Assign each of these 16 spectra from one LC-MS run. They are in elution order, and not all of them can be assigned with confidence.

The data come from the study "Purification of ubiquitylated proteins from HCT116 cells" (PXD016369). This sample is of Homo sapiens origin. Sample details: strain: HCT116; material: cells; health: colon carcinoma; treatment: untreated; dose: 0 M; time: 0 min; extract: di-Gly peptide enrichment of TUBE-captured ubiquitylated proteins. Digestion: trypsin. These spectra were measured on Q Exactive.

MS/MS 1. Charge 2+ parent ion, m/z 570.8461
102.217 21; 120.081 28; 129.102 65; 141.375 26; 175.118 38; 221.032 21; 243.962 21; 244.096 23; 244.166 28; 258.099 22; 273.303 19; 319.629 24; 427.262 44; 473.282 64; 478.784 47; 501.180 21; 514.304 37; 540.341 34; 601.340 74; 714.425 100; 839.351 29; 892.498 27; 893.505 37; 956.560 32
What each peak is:
175.12	y_1
473.28	y_4
601.34	y_5
714.43	y_6
956.56	y_7
478.78	y_7++
514.30	y_8++
427.26	b_3
Match: LAK[+114.0429]LQAQVR
Confidence in the match: 99%
Bonds covered: 6 of 8
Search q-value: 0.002

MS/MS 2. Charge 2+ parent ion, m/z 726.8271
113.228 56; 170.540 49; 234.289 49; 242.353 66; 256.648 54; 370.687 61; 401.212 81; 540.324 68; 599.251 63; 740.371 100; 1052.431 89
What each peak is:
1052.43	y_8
401.21	b_3
Match: TGK[+114.0429]C[+57.0215]SAC[+57.0215]NVWR
Confidence in the match: 60%

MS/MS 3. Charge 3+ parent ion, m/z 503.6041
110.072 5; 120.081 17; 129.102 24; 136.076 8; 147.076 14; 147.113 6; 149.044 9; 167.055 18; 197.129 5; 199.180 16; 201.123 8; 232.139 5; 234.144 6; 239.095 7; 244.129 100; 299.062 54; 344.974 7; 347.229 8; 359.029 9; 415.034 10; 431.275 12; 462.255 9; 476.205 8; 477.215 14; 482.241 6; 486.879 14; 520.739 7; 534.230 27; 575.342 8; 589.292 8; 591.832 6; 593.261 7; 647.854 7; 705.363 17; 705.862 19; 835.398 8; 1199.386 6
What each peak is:
147.11	y_1
234.14	y_2
347.23	y_3
462.26	y_4
575.34	y_5
647.85	y_10++
705.36	y_11++
129.10	y_1-H2O
136.08	imm. Y
705.86	y_11++ isotope
Match: VDKEK[+114.0429]GYIDLSK
Confidence in the match: 45%
Runners-up: VDK[+114.0429]EKGYIDLSK (prob. 45%)
Protein match: Eukaryotic translation initiation factor 2 subunit 1 (EIF2S1, P05198)
Position in protein: 76-87
Species: Homo sapiens

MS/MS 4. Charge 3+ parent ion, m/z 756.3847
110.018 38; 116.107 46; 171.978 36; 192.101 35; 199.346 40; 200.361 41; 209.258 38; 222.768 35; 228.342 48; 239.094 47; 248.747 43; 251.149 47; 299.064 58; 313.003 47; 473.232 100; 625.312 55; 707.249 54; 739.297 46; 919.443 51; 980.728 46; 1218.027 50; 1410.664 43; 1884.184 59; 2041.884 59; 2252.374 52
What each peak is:
473.23	y_4
919.44	y_8
251.15	b_2
625.31	b_10++
Match: LHNQK[+114.0429]TGQEVVFVAEPDNK
Confidence in the match: 60%

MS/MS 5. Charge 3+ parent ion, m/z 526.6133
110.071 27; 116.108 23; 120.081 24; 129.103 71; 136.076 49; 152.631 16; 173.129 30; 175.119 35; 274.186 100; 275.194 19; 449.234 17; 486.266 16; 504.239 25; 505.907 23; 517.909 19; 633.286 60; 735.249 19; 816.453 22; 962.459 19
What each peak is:
175.12	y_1
274.19	y_2
504.24	y_4
633.29	y_5
962.46	y_7
486.27	b_4-NH3
120.08	imm. F
Match: KLFNLSK[+114.0429]EDDVR
Confidence in the match: 90%
Bonds covered: 5 of 11
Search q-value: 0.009
Protein match: Small ribosomal subunit protein eS6 (RPS6, P62753)
Position in protein: 143-154
Species: Homo sapiens

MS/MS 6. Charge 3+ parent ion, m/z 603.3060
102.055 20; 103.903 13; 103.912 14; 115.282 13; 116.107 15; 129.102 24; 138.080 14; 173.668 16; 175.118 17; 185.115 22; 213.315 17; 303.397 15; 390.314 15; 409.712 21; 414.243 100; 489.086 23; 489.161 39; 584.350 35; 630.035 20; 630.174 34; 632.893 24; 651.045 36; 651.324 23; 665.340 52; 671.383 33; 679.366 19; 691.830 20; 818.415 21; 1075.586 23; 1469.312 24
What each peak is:
175.12	y_1
414.24	y_4
584.35	y_6
671.38	y_7
818.42	y_8
409.71	y_8++
102.06	imm. E
Match: K[+114.0429]YVLNEEM[+15.9949]SGLPAAR
Confidence in the match: 90%
Bonds covered: 5 of 14
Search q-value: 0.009
Protein match: Fatty acyl-CoA reductase 1 (FAR1, Q8WVX9)
Position in protein: 443-457
Species: Homo sapiens

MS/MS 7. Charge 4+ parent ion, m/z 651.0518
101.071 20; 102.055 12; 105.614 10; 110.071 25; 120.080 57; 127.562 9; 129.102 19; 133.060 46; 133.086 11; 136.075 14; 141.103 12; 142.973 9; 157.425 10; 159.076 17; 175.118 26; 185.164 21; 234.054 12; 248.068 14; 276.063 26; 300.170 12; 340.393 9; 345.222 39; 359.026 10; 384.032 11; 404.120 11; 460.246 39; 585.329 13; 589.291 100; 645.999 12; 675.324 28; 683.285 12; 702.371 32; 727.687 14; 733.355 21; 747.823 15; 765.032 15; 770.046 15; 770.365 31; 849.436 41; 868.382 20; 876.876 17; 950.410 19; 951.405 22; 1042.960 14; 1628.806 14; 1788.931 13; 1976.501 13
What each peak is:
175.12	y_1
345.22	y_3
460.25	y_4
589.29	y_5
702.37	y_6
849.44	y_7
733.36	y_17+++
276.06	b_2
404.12	b_3
876.88	b_13++
950.41	b_14++
248.07	a_2
101.07	imm. Q
102.06	imm. E
110.07	imm. H
120.08	imm. F
136.08	imm. Y
Match: DC[+57.0215]QLNAHK[+114.0429]DHQYQFLEDAVR
Confidence in the match: 90%
Bonds covered: 8 of 19
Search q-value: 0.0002
Protein match: Transcription intermediary factor 1-beta (TRIM28, Q13263)
Position in protein: 231-250
Species: Homo sapiens

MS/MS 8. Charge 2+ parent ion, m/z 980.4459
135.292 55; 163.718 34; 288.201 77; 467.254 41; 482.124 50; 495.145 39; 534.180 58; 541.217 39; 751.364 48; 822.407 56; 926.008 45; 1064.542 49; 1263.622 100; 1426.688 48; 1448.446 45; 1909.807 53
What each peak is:
288.20	y_2
751.36	y_7
822.41	y_8
1064.54	y_9
1263.62	y_12
1426.69	y_13
534.18	b_5
Match: [+42.0106]-M[+15.9949]ESGAYGAAK[+114.0429]AGGSFDLR
Confidence in the match: 90%
Bonds covered: 6 of 17
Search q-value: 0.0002
Protein match: Synaptogyrin-2 (SYNGR2, O43760)
Position in protein: 1-18
Species: Homo sapiens

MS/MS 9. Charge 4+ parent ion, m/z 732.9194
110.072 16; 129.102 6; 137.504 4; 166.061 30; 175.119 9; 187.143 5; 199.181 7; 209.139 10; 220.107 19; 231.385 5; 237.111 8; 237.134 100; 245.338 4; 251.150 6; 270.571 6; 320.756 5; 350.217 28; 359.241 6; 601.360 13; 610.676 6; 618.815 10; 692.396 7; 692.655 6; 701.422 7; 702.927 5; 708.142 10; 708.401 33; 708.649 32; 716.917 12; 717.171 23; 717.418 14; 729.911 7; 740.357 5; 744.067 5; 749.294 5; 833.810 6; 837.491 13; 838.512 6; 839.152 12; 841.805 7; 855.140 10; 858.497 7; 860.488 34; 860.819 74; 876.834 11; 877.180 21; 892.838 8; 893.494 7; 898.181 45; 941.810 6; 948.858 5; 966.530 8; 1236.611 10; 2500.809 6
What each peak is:
175.12	y_1
359.24	y_3
601.36	y_5
837.49	y_7
966.53	y_8
860.49	y_22+++
898.18	y_23+++
237.13	b_2
350.22	b_3
209.14	a_2
716.92	parent-CH4SO++++
110.07	imm. H
717.17	parent-CH4SO++++ isotope
717.42	parent-CH4SO++++ 2nd isotope
860.82	y_22+++ isotope
Match: VHIGQVIM[+15.9949]SIRTKLQNKEHVIEALR
Confidence in the match: 90%
Bonds covered: 7 of 24
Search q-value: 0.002
Protein match: Large ribosomal subunit protein uL16 (RPL10, P27635)
Position in protein: 129-153
Species: Homo sapiens

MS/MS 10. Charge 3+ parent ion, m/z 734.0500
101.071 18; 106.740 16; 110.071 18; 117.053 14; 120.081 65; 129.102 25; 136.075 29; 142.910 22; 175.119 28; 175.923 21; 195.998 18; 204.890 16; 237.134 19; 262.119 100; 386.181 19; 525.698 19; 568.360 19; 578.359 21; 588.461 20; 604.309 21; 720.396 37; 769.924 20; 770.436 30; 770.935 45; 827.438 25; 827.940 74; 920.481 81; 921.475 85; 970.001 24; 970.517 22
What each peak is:
175.12	y_1
720.40	y_11++
769.92	y_12++
827.44	y_13++
970.00	y_15++
262.12	b_2
920.48	b_15++
101.07	imm. Q
120.08	imm. F
Match: FNVWDVGGQDK[+114.0429]IRPLWR
Confidence in the match: 90%
Bonds covered: 6 of 16
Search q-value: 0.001
Protein match: ADP-ribosylation factor 6 (ARF6, P62330)
Position in protein: 59-75
Species: Homo sapiens

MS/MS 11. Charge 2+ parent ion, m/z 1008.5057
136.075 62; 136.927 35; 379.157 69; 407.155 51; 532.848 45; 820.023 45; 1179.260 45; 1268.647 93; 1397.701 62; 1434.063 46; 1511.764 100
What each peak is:
1268.65	y_9
1397.70	y_10
407.16	b_4
136.08	imm. Y
Match: ADGYVLEGK[+114.0429]ELEFYLR
Confidence in the match: 60%

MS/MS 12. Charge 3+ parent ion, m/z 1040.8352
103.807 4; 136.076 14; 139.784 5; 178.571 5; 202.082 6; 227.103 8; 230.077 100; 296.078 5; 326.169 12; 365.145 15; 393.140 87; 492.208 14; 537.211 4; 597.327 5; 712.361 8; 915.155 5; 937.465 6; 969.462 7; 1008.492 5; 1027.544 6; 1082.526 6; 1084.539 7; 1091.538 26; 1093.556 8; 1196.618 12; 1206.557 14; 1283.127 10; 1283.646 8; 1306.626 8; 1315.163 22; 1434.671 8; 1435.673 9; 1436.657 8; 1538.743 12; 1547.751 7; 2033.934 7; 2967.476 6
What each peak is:
1091.54	y_8
1206.56	y_9
1434.67	y_11
1547.75	y_12
230.08	b_2
393.14	b_3
492.21	b_4
1027.54	y_8-CH4SO
1306.63	y_22-NH3++
202.08	a_2
365.15	a_3
227.10	internal PE
326.17	internal VPE
597.33	internal PEVSAL
136.08	imm. Y
1435.67	y_11 isotope
Match: DNYVPEVSALDQEIIEVDPDTK[+114.0429]EM[+15.9949]LK
Confidence in the match: 85%
Runners-up: DNYVPEVSALDQEIIEVDPDTKEM[+15.9949]LK[+114.0429] (prob. 5%)
Bonds covered: 7 of 25
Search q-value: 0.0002
Protein match: Small ribosomal subunit protein eS17 (RPS17, P08708)
Position in protein: 82-107
Species: Homo sapiens

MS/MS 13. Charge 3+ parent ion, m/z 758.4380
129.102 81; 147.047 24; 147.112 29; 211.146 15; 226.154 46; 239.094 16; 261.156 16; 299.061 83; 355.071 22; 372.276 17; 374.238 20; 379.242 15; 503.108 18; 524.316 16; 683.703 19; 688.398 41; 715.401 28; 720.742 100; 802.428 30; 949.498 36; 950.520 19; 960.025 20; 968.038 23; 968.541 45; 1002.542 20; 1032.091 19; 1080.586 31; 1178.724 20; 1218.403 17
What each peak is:
147.11	y_1
261.16	y_2
374.24	y_3
688.40	y_6
802.43	y_7
949.50	y_8
968.04	y_16++
1032.09	y_17++
720.74	y_18+++
211.15	b_2
950.52	b_16++
129.10	y_1-H2O
968.54	y_16++ isotope
Match: IPKIQKLLQDFFNGKELNK
Confidence in the match: 90%
Bonds covered: 9 of 18
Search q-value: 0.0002

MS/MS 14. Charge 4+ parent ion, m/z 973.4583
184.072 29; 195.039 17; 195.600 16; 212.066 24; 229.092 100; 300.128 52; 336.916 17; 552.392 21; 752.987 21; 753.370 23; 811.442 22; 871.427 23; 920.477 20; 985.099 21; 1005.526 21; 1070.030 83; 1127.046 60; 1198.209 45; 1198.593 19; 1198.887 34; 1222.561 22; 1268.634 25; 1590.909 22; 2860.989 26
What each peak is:
1070.03	y_19++
1127.05	y_20++
229.09	b_2
300.13	b_3
212.07	b_2-NH3
Match: NNASTDYDLSDK[+114.0429]SINPLGGFVHYGEVTNDFVM[+15.9949]LK
Confidence in the match: 60%

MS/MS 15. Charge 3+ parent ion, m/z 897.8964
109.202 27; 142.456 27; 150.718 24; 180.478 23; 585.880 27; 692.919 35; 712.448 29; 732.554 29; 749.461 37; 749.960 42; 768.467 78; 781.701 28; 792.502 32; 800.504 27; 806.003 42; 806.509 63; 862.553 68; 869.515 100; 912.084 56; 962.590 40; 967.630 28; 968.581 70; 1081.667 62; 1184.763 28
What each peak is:
768.47	y_7
869.52	y_8
968.58	y_9
1081.67	y_10
800.50	b_7
692.92	b_13++
749.46	b_14++
806.00	b_15++
912.08	b_17++
749.96	b_14++ isotope
806.51	b_15++ isotope
Match: GKRVVFLKQLASGLLLVTGPLVLNR
Confidence in the match: 90%
Bonds covered: 7 of 24
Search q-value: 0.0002
Protein match: Large ribosomal subunit protein eL6 (RPL6, Q02878)
Position in protein: 159-183
Species: Homo sapiens

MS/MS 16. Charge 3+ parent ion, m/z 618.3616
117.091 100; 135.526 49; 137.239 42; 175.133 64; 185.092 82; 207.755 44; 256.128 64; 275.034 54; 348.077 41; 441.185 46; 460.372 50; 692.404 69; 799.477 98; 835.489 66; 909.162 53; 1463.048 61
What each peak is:
692.40	y_11++
799.48	y_13++
185.09	b_2
256.13	b_3
Match: [+42.0106]-AAATLTSKLYSLLFRR
Confidence in the match: 60%